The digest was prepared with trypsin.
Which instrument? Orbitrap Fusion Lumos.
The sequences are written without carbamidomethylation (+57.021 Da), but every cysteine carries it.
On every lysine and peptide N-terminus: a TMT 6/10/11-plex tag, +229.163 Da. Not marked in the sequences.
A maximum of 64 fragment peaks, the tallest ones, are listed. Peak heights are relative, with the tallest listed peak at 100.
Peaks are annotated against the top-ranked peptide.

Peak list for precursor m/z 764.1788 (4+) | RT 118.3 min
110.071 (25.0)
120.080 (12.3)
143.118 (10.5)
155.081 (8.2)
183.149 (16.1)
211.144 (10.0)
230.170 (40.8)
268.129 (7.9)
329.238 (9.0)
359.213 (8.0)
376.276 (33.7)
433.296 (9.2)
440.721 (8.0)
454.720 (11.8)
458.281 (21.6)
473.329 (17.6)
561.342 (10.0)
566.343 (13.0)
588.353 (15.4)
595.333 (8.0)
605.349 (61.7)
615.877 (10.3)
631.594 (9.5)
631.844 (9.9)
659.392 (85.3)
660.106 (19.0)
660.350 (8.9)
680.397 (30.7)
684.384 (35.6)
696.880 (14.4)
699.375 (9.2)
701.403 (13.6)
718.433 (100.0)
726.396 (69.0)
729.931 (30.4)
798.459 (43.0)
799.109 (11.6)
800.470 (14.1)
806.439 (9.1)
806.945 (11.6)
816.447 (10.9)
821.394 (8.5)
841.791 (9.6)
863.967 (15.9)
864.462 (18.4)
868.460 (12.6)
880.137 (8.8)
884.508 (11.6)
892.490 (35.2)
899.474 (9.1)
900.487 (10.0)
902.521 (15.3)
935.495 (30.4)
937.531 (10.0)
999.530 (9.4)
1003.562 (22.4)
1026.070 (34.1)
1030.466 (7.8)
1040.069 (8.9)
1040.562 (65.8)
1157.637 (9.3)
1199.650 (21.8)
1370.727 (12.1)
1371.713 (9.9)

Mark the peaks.
110.07 [Imm-H]; 120.08 [Imm-F]; 155.08 [int. PG]; 183.15 [int. LP-CO]; 211.14 [int. LP]; 230.17 [tag ion]; 359.21 [b1]; 376.28 [y1]; 433.30 [y2]; 458.28 [b2]; 566.34 [y6²⁺]; 595.33 [y12³⁺]; 605.35 [b3]; 615.88 [y7²⁺]; 659.39 [y4]; 680.40 [y8²⁺]; 684.38 [y15³⁺]; 701.40 [int. EVKD]; 718.43 [b4]; 729.93 [y9²⁺]; 798.46 [y10²⁺]; 799.11 [b18³⁺]; 884.51 [b6-H2O]; 892.49 [y12²⁺]; 902.52 [b6]; 1003.56 [b7]; 1026.07 [y15²⁺]; 1157.64 [b9]

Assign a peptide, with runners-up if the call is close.
#1 EVFLPSTPGLGMHVEVKDPEGK, probability 99%

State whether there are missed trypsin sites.
1 in total, after K17.